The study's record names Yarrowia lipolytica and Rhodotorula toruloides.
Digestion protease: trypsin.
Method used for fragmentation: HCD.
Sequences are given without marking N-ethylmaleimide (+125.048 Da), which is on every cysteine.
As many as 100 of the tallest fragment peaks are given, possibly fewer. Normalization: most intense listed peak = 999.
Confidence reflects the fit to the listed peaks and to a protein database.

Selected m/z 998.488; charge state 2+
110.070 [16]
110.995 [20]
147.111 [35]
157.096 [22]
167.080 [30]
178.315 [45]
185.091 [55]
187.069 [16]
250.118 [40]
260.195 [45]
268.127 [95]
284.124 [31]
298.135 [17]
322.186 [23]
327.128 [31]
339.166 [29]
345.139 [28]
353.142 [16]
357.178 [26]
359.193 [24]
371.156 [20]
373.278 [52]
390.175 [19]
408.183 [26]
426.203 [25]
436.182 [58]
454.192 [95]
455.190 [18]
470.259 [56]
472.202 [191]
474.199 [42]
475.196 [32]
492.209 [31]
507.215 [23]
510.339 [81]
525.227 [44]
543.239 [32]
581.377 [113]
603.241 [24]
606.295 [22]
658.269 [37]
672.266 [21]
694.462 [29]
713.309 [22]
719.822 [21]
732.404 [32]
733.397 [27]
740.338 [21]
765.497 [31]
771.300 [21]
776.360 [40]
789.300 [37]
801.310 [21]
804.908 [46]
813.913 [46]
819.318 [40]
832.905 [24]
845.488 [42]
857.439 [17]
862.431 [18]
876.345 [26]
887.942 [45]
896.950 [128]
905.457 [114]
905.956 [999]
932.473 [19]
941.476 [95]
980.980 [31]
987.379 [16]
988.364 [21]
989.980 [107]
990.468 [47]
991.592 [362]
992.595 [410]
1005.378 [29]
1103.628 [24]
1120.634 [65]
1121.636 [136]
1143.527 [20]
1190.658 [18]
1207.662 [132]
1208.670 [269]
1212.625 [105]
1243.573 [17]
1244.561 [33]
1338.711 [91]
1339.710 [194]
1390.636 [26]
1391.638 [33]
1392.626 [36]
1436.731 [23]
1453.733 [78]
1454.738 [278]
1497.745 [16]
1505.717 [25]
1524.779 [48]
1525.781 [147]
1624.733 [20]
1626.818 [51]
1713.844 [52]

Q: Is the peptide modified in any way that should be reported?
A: No reportable modification.

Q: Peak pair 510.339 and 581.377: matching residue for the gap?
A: With a residue mass of 71.037, alanine (A) matches the gap of 71.038.

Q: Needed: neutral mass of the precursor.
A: (m/z − 1.00728) × 2 = 1994.961 Da.

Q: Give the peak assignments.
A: 147.111 is y1, 260.195 is y2, 373.278 is y3, 510.339 is y4, 581.377 is y5, 694.462 is y6, 765.497 is y7, 991.592 is y9, 1120.634 is y10, 1207.662 is y11, 1338.711 is y12, 1453.733 is y13, 1524.779 is y14, 905.457 is y17++, 187.069 is b2, 284.124 is b3, 371.156 is b4, 472.202 is b5, 543.239 is b6, 658.269 is b7, 789.300 is b8, 876.345 is b9, 1005.378 is b10, 1103.628 is y10-NH3, 1190.658 is y11-NH3, 1436.731 is y13-NH3, 804.908 is y15-NH3++, 896.950 is y17-NH3++, 932.473 is y18-NH3++, 353.142 is b4-H2O, 454.192 is b5-H2O, 525.227 is b6-H2O, 771.300 is b8-H2O, 987.379 is b10-H2O, 989.980 is precursor-NH3++, 322.186 is internal IAH, 357.178 is internal APST, 603.241 is internal PSTADM, 110.070 is imm H, 992.595 is y9 M+1

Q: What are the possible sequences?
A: DAPSTADMSEPEAIAHLLK 0.99

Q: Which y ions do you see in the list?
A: y1, y2, y3, y4, y5, y6, y7, y9, y10, y11, y12, y13, y14 and y17.

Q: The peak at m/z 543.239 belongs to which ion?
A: The ion at m/z 543.239 is b6, corresponding to the first 6 residues (DAPSTA), charge 1+.

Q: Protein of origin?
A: Sas10 C-terminal domain-containing protein (AAT19DRAFT_11213, A0A2S9ZXJ6, Rhodotorula toruloides), residues 280 to 298; number of other genes with the same peptide: 1.

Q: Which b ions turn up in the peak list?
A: b2, b3, b4, b5, b6, b7, b8, b9 and b10.